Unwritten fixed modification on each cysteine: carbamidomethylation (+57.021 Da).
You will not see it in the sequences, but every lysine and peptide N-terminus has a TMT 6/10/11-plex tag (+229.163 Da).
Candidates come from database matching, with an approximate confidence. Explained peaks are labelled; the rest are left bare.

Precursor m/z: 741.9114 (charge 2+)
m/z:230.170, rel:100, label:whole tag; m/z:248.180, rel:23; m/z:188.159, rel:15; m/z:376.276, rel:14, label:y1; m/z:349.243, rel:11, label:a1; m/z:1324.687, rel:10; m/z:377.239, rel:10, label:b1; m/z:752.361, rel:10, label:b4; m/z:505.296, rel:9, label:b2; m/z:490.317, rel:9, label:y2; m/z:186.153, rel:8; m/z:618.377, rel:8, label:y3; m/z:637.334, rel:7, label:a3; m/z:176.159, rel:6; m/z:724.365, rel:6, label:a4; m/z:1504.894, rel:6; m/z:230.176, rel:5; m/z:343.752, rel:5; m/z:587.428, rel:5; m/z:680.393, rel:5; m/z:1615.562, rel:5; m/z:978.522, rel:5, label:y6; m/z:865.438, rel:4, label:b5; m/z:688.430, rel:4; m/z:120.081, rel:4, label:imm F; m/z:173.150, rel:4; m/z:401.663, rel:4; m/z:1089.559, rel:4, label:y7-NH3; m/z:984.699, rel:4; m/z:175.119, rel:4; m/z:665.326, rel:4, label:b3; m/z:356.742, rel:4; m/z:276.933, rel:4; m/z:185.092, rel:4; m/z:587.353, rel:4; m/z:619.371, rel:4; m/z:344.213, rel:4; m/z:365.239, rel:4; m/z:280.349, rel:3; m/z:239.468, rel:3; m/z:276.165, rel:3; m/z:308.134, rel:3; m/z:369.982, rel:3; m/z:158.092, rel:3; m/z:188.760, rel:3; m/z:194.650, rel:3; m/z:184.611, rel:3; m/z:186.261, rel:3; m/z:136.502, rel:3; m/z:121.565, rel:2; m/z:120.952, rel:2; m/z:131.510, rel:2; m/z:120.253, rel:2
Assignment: FQCSLQNK
Confidence: confident
Modifications: only the fixed ones
Calculated mass: 1481.8066 Da
Error: +1.1 ppm
Cleavages seen: 7 of 7
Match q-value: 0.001
Residues whose order the peaks leave open: none

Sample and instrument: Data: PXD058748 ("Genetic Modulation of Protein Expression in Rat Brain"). The material is from Rattus norvegicus. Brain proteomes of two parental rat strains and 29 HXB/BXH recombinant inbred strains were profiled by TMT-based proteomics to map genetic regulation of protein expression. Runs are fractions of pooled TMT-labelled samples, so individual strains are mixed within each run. Sample conditions: material: whole brain. Protease: trypsin. Instrument: Orbitrap Fusion (fragmentation by HCD).